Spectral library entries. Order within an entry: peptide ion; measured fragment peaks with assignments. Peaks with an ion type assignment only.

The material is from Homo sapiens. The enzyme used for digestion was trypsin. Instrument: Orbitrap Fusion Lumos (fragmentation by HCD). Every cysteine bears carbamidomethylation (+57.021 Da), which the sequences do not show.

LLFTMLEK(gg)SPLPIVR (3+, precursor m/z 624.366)
175.118 90 y1
199.180 736 a2
227.175 361 b2
249.123 91 int(FT)
274.190 71 y2
362.207 112 int(LFT)
484.325 999 y4
633.390 112 y10++
694.462 944 y6
781.494 637 y7
822.954 123 y13++
1023.635 275 y8
1134.659 83 y9-H2O
1152.676 265 y9
1265.765 139 y10
1396.819 84 y11
Certainty: near certain, 99%